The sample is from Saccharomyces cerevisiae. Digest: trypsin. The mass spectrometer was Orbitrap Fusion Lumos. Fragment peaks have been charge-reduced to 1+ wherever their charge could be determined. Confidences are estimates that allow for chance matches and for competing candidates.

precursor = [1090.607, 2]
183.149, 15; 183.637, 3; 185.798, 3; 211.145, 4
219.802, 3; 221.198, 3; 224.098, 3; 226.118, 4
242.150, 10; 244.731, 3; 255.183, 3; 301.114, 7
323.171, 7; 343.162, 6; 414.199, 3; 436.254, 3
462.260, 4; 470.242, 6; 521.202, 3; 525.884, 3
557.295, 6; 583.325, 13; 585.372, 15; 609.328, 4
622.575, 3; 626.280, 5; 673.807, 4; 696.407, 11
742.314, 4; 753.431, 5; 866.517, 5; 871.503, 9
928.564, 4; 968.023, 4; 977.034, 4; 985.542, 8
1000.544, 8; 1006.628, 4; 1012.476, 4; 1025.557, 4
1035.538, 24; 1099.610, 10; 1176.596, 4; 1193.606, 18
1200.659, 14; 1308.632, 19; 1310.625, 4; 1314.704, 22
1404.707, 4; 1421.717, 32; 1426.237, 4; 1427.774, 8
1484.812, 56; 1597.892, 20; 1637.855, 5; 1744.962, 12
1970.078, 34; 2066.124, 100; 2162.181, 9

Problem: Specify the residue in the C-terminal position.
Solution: Arginine [R].

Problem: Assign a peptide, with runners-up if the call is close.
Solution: LPPQFIGLNTVESAQPSILR
Probability correct: 99%

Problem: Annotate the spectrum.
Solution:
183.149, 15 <a2>; 183.637, 3 <?>; 185.798, 3 <?>; 211.145, 4 <b2>
219.802, 3 <?>; 221.198, 3 <?>; 224.098, 3 <?>; 226.118, 4 <int(PQ)>
242.150, 10 <?>; 244.731, 3 <?>; 255.183, 3 <?>; 301.114, 7 <?>
323.171, 7 <int(PPQ)>; 343.162, 6 <?>; 414.199, 3 <?>; 436.254, 3 <b4>
462.260, 4 <?>; 470.242, 6 <int(PPQF)>; 521.202, 3 <?>; 525.884, 3 <?>
557.295, 6 <?>; 583.325, 13 <b5>; 585.372, 15 <y5>; 609.328, 4 <?>
622.575, 3 <?>; 626.280, 5 <?>; 673.807, 4 <?>; 696.407, 11 <b6>
742.314, 4 <?>; 753.431, 5 <b7>; 866.517, 5 <b8>; 871.503, 9 <y8>
928.564, 4 <?>; 968.023, 4 <?>; 977.034, 4 <y18-NH3^2>; 985.542, 8 <y18^2>
1000.544, 8 <y9>; 1006.628, 4 <?>; 1012.476, 4 <?>; 1025.557, 4 <y19-NH3^2>
1035.538, 24 <?>; 1099.610, 10 <y10>; 1176.596, 4 <?>; 1193.606, 18 <?>
1200.659, 14 <y11>; 1308.632, 19 <?>; 1310.625, 4 <?>; 1314.704, 22 <y12>
1404.707, 4 <?>; 1421.717, 32 <?>; 1426.237, 4 <?>; 1427.774, 8 <?>
1484.812, 56 <y14>; 1597.892, 20 <y15>; 1637.855, 5 <?>; 1744.962, 12 <y16>
1970.078, 34 <y18>; 2066.124, 100 <?>; 2162.181, 9 <?>

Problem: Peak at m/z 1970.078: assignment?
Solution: mz=1970.078; ion=y18; description=the last 18 residues (PQFIGLNTVESAQPSILR), charge 1+

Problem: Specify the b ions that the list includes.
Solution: b2, b4, b5, b6, b7 and b8.